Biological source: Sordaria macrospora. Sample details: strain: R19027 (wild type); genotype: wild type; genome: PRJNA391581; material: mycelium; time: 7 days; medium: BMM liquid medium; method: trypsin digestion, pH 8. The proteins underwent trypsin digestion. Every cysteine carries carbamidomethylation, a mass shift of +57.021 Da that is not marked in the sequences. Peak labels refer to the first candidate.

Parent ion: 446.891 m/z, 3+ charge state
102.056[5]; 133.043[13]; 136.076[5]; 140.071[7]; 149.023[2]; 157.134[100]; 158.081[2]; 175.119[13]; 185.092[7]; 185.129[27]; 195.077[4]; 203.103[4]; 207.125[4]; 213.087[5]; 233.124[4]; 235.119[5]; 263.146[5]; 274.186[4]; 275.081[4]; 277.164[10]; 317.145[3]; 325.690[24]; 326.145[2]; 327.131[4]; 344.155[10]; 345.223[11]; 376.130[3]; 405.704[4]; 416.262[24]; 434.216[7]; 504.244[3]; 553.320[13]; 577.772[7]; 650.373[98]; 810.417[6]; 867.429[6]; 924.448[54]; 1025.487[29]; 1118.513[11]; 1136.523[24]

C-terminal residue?
Arginine, R.

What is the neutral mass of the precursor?
Neutral mass = 3 × (m/z − 1.00728) = 1337.651 Da.

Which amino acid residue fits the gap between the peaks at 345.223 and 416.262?
Measured gap 71.039 versus residue mass 71.037: a match to alanine (A).

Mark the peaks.
102.056: Imm-E, 133.043: Imm-C(cam), 157.134: a2, 175.119: y1, 185.129: b2, 207.125: int. PH-28, 235.119: int. PH, 274.186: y2, 275.081: int. GGC, 277.164: y5^2, 325.690: y6^2, 345.223: y3, 376.130: int. TGGC, 405.704: y7^2, 416.262: y4, 434.216: y8^2, 504.244: y10-18^2, 553.320: y5, 577.772: y11^2, 650.373: y6, 867.429: y8, 924.448: y9, 1025.487: y10, 1136.523: y11-18

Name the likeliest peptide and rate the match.
AIETGGCPHAAVR, 0.99

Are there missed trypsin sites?
It has none.

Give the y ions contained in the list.
y1, y2, y3, y4, y5, y6, y7, y8, y9, y10 and y11.

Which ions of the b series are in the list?
b2.

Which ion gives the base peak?
m/z 157.134 = a2; the first 2 residues (AI), charge 1+, minus CO.